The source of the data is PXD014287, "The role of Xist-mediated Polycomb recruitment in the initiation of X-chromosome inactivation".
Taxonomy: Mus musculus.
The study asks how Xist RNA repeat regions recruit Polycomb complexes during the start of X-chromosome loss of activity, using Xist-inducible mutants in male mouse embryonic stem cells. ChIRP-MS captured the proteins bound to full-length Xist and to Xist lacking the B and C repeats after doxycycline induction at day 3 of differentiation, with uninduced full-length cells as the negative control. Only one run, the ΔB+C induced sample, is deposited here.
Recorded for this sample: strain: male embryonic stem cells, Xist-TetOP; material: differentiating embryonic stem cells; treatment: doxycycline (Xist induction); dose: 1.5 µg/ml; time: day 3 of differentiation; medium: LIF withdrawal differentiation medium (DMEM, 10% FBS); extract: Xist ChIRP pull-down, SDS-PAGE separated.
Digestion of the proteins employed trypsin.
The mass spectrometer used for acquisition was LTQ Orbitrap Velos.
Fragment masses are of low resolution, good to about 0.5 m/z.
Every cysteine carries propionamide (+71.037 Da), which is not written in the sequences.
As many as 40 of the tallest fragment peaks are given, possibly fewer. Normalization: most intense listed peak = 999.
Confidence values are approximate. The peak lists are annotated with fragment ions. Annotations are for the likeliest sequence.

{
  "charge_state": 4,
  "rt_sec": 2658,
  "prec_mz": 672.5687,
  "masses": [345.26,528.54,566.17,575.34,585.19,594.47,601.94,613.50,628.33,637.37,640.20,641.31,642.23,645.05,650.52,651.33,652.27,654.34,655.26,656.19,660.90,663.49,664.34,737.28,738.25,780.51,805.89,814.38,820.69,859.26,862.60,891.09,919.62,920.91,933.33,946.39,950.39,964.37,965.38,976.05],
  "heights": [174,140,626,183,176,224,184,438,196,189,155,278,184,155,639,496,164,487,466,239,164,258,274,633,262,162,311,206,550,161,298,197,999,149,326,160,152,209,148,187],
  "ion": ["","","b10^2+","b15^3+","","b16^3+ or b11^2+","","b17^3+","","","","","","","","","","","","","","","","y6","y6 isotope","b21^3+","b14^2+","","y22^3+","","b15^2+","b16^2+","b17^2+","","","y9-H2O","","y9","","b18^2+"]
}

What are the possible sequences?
{"IDASKNEEDEGKM[+15.9949]FIGGLSWDTTK": "99%"}

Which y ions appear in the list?
y6, y9 and y22.

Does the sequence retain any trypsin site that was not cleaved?
The chain stayed uncut after K5 and K12, which makes 2.

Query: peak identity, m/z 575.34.
The ion at m/z 575.34 is b15^3+, corresponding to the first 15 residues (IDASKNEEDEGKMFI), charge 3+.